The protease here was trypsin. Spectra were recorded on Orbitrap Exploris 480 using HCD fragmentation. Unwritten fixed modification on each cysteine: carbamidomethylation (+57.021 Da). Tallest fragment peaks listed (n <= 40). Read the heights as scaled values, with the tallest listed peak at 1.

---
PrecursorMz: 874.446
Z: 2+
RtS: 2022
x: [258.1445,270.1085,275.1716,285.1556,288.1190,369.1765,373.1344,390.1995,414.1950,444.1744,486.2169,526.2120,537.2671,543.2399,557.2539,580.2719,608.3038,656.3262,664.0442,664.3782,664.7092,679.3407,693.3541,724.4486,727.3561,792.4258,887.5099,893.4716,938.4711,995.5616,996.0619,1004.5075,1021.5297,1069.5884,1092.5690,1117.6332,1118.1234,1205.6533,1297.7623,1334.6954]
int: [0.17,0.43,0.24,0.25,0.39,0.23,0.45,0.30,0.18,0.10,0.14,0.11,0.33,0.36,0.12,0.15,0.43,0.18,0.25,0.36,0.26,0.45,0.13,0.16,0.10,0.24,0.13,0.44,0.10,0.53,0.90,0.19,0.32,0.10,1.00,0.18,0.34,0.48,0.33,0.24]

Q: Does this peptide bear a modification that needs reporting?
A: No.

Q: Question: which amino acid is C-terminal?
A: Lysine, K.

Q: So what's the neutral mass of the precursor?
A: Take the m/z, subtract 1.00728, multiply what remains by 2, and you get 1746.877 Da.

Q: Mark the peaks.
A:
275.17,y2 +QK
390.20,y3 +D
537.27,y4 +F
608.30,y5 +A
679.34,y6 +A
792.43,y7 +L
893.47,y8 +T
1021.53,y9 +Q
1092.57,y10 +A
1205.65,y11 +I
1334.70,y12 +E
285.16,b3 +AVN
414.20,b4 +E
543.24,b5 +E
656.33,b6 +I
727.36,b7 +A
258.14,y2-NH3
1004.51,y9-NH3
526.21,b5-NH3
373.13,int(NEE)
486.22,int(NEEI)

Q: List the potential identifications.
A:
#1 AVNEEIAQTLAAFDQK: secure, 99%

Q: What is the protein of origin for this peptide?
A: adenosine deaminase (add, Q1DC52), residues 332 to 347.

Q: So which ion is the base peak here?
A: What appears at m/z 1092.5690 is y10, namely the last 10 residues (AQTLAAFDQK), charge 1+.